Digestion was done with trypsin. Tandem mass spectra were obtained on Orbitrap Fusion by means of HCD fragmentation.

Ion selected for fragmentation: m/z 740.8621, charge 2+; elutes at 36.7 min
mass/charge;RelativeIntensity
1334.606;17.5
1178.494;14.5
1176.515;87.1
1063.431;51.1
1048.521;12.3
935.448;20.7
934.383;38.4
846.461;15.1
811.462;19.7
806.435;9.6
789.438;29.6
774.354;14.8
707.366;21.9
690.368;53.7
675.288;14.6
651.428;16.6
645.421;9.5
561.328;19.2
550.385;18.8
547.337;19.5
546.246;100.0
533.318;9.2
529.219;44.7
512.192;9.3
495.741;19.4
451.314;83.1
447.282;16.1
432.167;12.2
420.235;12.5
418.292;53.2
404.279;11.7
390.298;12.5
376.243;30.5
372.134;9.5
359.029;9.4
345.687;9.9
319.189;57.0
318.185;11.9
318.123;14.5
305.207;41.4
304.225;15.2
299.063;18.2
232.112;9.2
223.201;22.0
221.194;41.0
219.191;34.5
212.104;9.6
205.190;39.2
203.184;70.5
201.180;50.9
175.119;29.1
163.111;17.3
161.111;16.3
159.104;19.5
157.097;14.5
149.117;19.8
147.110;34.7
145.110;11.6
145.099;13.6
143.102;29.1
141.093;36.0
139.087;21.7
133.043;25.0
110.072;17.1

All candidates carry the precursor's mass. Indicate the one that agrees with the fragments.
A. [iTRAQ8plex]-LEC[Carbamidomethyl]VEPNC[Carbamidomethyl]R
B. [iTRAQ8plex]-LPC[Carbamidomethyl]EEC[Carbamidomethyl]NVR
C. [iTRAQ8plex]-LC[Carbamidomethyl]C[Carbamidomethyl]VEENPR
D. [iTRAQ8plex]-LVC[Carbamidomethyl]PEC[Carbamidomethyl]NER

Choice A, [iTRAQ8plex]-LEC[Carbamidomethyl]VEPNC[Carbamidomethyl]R. Matching b and y ions: 10 for A, 3 for B, 3 for C and 3 for D.

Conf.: 0.99
Ion assignments: 175.12 is y1, 546.25 is y4, 675.29 is y5, 774.35 is y6, 934.38 is y7, 1063.43 is y8, 418.29 is b1, 547.34 is b2, 707.37 is b3, 806.44 is b4, 318.12 is y2-NH3, 432.17 is y3-NH3, 529.22 is y4-NH3, 390.30 is a1, 372.13 is internal PNC[Carbamidomethyl], 133.04 is immonium C(cam)